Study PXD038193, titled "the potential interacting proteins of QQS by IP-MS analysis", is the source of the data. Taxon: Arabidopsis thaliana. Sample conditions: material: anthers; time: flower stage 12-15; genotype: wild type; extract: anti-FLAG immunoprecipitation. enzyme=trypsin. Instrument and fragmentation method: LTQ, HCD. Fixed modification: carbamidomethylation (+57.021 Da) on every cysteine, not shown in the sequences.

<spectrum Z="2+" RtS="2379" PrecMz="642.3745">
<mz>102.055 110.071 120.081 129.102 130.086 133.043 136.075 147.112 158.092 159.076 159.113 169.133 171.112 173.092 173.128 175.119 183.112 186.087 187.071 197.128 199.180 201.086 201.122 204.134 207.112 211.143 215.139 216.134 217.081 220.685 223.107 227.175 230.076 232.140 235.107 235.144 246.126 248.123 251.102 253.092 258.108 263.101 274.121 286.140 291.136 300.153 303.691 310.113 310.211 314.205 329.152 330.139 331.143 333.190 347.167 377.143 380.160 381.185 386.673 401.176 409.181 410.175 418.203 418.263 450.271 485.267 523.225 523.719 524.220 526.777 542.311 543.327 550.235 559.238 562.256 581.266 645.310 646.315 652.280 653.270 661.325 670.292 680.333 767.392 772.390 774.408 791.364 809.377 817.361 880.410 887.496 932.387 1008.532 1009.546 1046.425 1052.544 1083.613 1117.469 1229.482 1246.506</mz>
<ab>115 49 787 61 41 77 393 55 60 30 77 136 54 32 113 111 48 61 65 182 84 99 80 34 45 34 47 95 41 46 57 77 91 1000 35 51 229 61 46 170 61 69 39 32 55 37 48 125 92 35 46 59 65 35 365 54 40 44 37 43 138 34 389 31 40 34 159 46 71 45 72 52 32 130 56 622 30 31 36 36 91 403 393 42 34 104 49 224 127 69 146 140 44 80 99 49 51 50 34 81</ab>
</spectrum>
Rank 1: SIPVILVENSGR - 90%
Chemical formula: C56H98N16O18 | Calculated monoisotopic mass: 1282.7245 Da | Error: +7.7 ppm | Explained intensity: 19% | Backbone bonds with an ion: 7 of 11 | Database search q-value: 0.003 | Residues whose order the peaks leave open: S1-I2, P3-V4, E8-S10
Interpreted peaks: 232.140 [y2+] | 887.496 [y8+] | 102.055 [Imm-E] | 173.128 [a2+] | 175.119 [y1+] | 774.408 [y7+] | 661.325 [y6+] | 201.122 [b2+] | 542.311 [y10++] | 158.092 [y1-NH3+] | 562.256 [y5+] | 1083.613 [y10+] | 183.112 [b2-H2O+] | 485.267 [y9-NH3++]